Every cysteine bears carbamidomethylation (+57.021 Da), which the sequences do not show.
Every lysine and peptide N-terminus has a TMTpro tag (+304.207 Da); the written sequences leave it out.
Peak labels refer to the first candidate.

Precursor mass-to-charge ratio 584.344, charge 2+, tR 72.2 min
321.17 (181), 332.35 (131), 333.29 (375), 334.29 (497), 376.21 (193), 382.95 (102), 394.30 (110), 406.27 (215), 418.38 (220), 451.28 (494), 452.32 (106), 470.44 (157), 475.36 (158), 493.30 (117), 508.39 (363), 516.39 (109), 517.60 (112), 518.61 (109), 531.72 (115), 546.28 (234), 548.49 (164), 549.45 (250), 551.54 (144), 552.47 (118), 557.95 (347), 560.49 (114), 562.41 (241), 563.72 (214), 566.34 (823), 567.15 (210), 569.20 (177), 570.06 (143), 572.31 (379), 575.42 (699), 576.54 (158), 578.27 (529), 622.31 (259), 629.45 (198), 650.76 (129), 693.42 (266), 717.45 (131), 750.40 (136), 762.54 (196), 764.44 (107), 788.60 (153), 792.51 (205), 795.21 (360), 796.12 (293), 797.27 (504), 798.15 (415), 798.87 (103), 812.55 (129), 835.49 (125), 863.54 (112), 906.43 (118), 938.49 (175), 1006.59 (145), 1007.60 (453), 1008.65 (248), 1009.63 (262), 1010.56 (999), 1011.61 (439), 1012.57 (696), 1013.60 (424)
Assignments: 333.29: y3 +ASR, 622.31: y6 +FAA, 792.51: y8 +VA, 376.21: b1 +A, 546.28: b3 +VA, 764.44: b5 +FA, 835.49: b6 +A, 906.43: b7 +A, 475.36: b2 or y5, 693.42: y7 or b4, 575.42: prec-18^2
Leading candidate: AVAFAAASR 90%
Formula: C46[13C]7H87N13[15N]2O14 | Calculated mass: 1166.6732 Da | Matched intensity: 17% | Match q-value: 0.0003 | From protein: Macoilin (MACO1, Q8N5G2) | Stretches of unproven order: V2-A3, F4-A5, S8-R9

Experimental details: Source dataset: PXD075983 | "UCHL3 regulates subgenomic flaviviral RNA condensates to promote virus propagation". Material from Homo sapiens was analysed. Recorded for this sample: strain: HEK293; material: streptavidin pulldown of cell lysate; extract: biotinylated proteins (BASU proximity labelling, streptavidin enrichment); mixed conditions: ZIKV sfRNA-BoxB or control RNA motif, Zika virus or mock infection. Digestion of the proteins employed trypsin. Mass spectrometer: Q Exactive HF. Fragmentation method: CID. Fragments were measured at unit resolution, so match them within 0.5 m/z.